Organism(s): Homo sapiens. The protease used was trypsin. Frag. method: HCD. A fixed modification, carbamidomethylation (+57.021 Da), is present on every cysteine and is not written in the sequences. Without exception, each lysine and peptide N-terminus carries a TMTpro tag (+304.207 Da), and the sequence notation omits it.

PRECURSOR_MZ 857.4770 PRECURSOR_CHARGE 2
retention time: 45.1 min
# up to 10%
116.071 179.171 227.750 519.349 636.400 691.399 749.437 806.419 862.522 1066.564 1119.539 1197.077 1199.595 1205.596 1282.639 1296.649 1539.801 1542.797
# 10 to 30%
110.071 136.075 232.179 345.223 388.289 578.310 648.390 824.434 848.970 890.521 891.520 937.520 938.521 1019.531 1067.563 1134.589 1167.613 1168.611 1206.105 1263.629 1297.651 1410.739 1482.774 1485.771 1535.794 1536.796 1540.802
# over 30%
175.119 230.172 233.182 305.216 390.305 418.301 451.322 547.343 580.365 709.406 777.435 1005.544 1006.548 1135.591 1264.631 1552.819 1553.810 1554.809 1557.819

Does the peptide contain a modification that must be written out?
None.

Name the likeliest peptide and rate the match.
  LETELDEEK (99%)

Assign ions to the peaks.
451.322 (y1), 418.301 (b1), 1006.548 (b6 isotope), 305.216 (whole tag), 709.406 (y3), 777.435 (b4), 1005.544 (b6), 547.343 (b2), 580.365 (y2), 390.305 (a1), 824.434 (y4), 891.520 (b5 isotope), 938.521 (y5 isotope), 648.390 (b3), 937.520 (y5), 890.521 (b5), 1134.589 (b7), 848.970 (prec-NH3++), 1167.613 (y7), 1263.629 (b8), 1296.649 (y8), 691.399 (y3-H2O), 749.437 (a4), 519.349 (a2), 1066.564 (y6), 862.522 (a5), 806.419 (y4-H2O)

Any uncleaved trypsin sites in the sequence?
No.

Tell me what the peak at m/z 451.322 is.
That peak, m/z 451.322, is y1: the last residue (K), charge 1+.

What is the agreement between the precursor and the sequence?
theoretical_mz=857.4737; error=+3.8 ppm.

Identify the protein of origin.
Cingulin (CGN, Q9P2M7), residues 974 to 982.